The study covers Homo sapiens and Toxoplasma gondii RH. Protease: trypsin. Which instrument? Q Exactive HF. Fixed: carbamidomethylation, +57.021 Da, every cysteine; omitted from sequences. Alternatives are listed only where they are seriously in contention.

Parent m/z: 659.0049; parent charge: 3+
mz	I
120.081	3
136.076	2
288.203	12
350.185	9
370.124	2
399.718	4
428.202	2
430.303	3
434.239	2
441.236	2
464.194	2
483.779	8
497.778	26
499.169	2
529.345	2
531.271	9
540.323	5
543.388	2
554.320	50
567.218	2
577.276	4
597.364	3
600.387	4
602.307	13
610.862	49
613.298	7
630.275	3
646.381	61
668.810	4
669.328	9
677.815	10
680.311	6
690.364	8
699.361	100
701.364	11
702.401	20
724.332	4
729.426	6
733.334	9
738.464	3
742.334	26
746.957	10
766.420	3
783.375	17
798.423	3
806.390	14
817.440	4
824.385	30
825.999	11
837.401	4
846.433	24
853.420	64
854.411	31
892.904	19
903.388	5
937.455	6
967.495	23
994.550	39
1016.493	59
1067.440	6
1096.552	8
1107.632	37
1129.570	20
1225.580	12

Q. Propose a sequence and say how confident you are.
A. YHYLLYYLFPAMQPR
Confidence: high, 99%
Alternative assignments: none close

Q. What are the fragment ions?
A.
m/z 120.08: Imm-F
m/z 136.08: Imm-Y
m/z 350.19: y6²⁺
m/z 464.19: b3
m/z 531.27: y4
m/z 577.28: b4
m/z 602.31: y5
m/z 690.36: b5
m/z 699.36: y6
m/z 846.43: y7
m/z 853.42: b6
m/z 1016.49: b7
m/z 1129.57: b8

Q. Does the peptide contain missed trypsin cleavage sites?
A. Zero.

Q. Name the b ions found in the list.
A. b3, b4, b5, b6, b7 and b8.

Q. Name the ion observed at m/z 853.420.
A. You are looking at b6 at m/z 853.420, which corresponds to the first 6 residues (YHYLLY), charge 1+.

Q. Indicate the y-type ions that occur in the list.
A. y4, y5, y6 and y7.